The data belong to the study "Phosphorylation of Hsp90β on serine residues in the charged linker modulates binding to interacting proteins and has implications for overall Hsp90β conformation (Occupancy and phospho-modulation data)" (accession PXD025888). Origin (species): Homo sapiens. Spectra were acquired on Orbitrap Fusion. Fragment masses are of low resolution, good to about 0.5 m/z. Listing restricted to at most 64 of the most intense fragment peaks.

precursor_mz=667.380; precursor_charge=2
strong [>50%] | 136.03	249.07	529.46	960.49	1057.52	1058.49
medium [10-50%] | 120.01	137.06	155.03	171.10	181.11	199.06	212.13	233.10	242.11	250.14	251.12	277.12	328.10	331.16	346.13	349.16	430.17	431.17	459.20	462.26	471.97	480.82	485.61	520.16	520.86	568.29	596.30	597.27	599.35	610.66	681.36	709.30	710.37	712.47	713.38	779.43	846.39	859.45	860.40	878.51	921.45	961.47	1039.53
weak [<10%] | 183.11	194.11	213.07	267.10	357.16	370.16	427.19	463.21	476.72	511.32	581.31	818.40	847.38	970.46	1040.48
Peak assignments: immonium F 120.01; immonium Y 136.03; y1 155.03; y2-H2O 194.11; y2 212.13; a2 249.07; b2 277.12; y3-H2O 331.16; a3 346.13; y3 349.16; b3-NH3 or y6^2 357.16; y7^2 430.17; y4 462.26; y4 iso1 463.21; y8^2 480.82; y9^2 529.46; y5 599.35; y6 712.47; y6 iso1 713.38; y7 859.45; y7 iso1 860.40; y8 960.49; y8 iso1 961.47; y9-H2O 1039.53; y9-H2O iso1 1040.48; y9 1057.52; y9 iso1 1058.49
What it could be: {"IYPTFLHLHGK(+8)": 0.99}
Modifications: a heavy SILAC label on K11 | Intensity explained: 65% | Bond coverage: 9 of 10 | Species: Homo sapiens